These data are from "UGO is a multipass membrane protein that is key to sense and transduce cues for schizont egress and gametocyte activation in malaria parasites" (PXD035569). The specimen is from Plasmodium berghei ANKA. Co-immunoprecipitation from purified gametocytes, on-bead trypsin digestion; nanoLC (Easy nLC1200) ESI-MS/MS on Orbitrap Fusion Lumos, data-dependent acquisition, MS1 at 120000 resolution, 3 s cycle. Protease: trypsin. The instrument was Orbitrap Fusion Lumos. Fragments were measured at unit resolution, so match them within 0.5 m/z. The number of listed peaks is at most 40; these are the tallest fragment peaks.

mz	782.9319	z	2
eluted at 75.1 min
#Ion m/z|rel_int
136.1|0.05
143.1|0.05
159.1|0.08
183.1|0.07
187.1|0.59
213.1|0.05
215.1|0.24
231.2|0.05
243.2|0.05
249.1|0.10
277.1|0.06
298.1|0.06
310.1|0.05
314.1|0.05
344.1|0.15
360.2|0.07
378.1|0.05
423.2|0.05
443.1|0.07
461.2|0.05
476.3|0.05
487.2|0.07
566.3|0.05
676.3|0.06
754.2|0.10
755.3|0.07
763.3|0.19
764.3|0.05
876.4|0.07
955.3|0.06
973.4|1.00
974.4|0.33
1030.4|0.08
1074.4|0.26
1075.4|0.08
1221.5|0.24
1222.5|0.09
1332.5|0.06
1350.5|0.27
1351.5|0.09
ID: TIEFTPISSLTLSR
Estimated confidence: firm
Intensity explained: 75%
Bond coverage: 8 of 13
Protein's organism: Plasmodium berghei
Measured neutral mass: 1563.849 Da
Residues the ladder does not order: T1-I2, S9-L10, T11-R14
Peaks accounted for: 476.3 [y4]; 676.3 [y6]; 763.3 [y7]; 876.4 [y8]; 973.4 [y9]; 487.2 [y9++]; 1074.4 [y10]; 1221.5 [y11]; 1350.5 [y12]; 215.1 [b2]; 344.1 [b3]; 955.3 [y9-H2O]; 1332.5 [y12-H2O]; 187.1 [a2]; 764.3 [y7 M+1]; 974.4 [y9 M+1]; 1075.4 [y10 M+1]; 1222.5 [y11 M+1]; 1351.5 [y12 M+1]